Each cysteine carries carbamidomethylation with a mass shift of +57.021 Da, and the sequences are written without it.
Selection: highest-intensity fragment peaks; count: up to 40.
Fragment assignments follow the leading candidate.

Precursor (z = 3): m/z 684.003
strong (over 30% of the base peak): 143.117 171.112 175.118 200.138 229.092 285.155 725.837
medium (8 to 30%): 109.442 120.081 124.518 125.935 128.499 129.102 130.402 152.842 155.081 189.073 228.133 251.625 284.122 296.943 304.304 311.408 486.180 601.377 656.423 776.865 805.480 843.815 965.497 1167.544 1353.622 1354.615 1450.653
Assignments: 120.081: immonium F, 143.117: a2, 155.081: internal-PG, 171.112: b2, 175.118: y1, 200.138: y3-NH3²⁺, 228.133: internal-LN, 284.122: internal-PGE, 285.155: b3, 486.180: internal-PGESD, 601.377: y5, 725.837: y13²⁺, 965.497: y8, 1167.544: y10, 1353.622: y12, 1354.615: y12 iso1
Suggested sequence: GLNLTTPGESDGFCANKLR
Probability correct: 90%
Competing matches: none in contention
Modified residues: only the fixed ones; Chemical formula: C86H140N26O30S; Theoretical neutral mass: 2048.9949 Da; Share of listed intensity explained: 58%; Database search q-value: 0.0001; From protein: Coronin-7 (CORO7, P57737); Protein positions: 492-510; Observed mass: 2048.987 Da; Order not shown by the fragments: G1-L2, L4-T6, G8-E9, S10-D11, G12-C14, A15-L18

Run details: Sample: Homo sapiens. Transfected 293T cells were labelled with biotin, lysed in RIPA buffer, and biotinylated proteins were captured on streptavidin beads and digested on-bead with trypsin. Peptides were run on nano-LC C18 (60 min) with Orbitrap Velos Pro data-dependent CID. Recorded for this sample: strain: HEK293T; material: cells, streptavidin pull-down of biotinylated proteins; treatment: biotin; dose: 500 µM biotin; time: 0.5 h biotin labelling; medium: DMEM with 10% fetal bovine serum. Digestion was done with trypsin. The spectra come from LTQ Orbitrap Velos, and fragmentation was by HCD.